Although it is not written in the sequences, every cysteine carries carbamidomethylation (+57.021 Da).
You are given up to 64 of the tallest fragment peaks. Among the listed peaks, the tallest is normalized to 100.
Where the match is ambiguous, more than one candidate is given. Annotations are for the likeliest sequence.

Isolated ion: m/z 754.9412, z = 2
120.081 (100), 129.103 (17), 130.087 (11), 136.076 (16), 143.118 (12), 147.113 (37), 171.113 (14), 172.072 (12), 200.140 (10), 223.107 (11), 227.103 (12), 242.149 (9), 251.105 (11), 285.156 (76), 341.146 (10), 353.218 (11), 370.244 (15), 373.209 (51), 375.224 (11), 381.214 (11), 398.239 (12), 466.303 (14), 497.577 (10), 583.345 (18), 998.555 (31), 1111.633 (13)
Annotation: {"147.113": "y1", "375.224": "y3", "998.555": "y8", "1111.633": "y9", "171.113": "b2", "285.156": "b3", "398.239": "b4", "129.103": "y1-H2O", "130.087": "y1-NH3", "381.214": "b4-NH3", "143.118": "a2", "370.244": "a4", "172.072": "internal-GN", "223.107": "internal-SY-CO", "251.105": "internal-SY", "120.081": "imm(F)", "136.076": "imm(Y)"}
Putative IDs:
1. IGNLLFLSYLDIK, probability 99%
Error: +1.9 ppm
Matched intensity: 74%
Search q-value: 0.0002
From protein: Volume-regulated anion channel subunit LRRC8C (Lrrc8c, Q8R502)
Protein positions: 748-760
Protein's organism: Mus musculus

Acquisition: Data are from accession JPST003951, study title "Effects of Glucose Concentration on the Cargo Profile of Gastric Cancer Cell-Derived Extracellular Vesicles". Organism of origin: Mus musculus. The study asks how glucose availability shapes the cargo of extracellular vesicles released by gastric cancer cells. GAN-KP mouse gastric cancer cells were cultured in normal glucose, high glucose or long-term high glucose (a model of chronic diabetes), and EVs from the conditioned media were profiled by proteomics and transcriptomics. Experimental condition: strain: GAN-KP gastric cancer cells; material: extracellular vesicles from conditioned medium. Digestion: trypsin. Which instrument? Q Exactive.